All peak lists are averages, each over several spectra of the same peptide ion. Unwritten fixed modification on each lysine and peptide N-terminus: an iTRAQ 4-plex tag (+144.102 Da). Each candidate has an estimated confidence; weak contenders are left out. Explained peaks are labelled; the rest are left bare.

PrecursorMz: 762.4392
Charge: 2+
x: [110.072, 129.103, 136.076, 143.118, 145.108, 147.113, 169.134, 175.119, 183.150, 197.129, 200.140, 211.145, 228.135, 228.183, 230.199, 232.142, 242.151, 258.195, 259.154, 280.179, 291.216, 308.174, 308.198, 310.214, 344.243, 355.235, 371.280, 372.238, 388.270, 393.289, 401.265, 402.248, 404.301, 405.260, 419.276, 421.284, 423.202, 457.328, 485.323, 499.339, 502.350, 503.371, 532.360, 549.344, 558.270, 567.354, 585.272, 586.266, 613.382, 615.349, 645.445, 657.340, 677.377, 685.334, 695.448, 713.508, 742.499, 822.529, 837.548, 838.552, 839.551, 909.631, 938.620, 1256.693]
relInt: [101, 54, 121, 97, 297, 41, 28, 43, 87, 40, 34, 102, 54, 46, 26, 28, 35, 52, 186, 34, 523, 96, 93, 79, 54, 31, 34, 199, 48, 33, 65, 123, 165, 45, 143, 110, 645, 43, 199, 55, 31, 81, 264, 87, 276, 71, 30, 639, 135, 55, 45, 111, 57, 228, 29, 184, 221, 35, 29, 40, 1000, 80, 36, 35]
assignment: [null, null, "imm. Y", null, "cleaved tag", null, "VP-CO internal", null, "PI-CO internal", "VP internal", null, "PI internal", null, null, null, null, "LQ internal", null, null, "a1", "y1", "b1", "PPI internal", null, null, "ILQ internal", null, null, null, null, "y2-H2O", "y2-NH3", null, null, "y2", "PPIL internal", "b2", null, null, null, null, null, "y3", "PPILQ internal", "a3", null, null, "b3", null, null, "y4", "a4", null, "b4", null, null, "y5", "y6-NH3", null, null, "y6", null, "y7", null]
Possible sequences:
  YDYVPPILQK | almost certain, 99%
Modifications: only the fixed ones; Formula: C68[13C]6H114N14[15N]2O18; Calculated monoisotopic mass: 1522.8639 Da; Intensity explained: 68%; Residues the ladder does not order: none

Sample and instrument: Species sampled: Plasmodium falciparum. The fragmentation method was HCD.